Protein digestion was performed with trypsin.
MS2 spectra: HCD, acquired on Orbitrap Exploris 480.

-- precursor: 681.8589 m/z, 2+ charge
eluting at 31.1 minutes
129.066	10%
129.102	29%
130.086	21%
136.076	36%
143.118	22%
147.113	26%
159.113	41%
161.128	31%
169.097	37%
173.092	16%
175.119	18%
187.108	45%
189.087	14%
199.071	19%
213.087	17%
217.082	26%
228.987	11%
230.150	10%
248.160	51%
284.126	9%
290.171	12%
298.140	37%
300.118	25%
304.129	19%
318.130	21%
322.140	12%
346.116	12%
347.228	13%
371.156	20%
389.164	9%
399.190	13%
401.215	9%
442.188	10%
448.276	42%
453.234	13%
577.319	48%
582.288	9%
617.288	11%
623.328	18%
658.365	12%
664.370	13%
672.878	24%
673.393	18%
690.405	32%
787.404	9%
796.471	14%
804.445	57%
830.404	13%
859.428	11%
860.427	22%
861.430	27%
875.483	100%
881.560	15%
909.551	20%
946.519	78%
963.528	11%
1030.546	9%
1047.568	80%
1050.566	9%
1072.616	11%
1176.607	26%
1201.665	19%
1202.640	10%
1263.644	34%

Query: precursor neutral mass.
1361.703 Da, from (m/z − 1.00728) × 2.

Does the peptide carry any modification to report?
Yes, namely deamidation on Q3.

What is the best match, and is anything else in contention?
VSQ[Deamidated]TAANIETVTK (secure, 99%)

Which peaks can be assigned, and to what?
y1-H2O+: 129.102
y1-NH3+: 130.086
y1+: 147.113
a2+: 159.113
b2-H2O+: 169.097
int(TA): 173.092
b2+: 187.108
int(SQ[Deamidated]-CO): 189.087
int(SQ[Deamidated]-H2O): 199.071
int(SQ[Deamidated]): 217.082
y2-H2O+: 230.150
y2+: 248.160
b3-H2O+: 298.140
int(SQ[Deamidated]T-H2O): 300.118
int(SQ[Deamidated]T): 318.130
y3+: 347.228
int(SQ[Deamidated]TA): 389.164
b4-H2O+: 399.190
y4+: 448.276
y5+: 577.319
y6+: 690.405
y7+: 804.445
y8+: 875.483
y9+: 946.519
y10-NH3+: 1030.546
y10+: 1047.568
y11+: 1176.607
y12+: 1263.644

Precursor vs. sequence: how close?
The deviation from the calculated m/z of 681.8592 is -0.4 ppm.

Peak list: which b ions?
b2.

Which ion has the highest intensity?
m/z 875.483: y8+, the last 8 residues (ANIETVTK), charge 1+.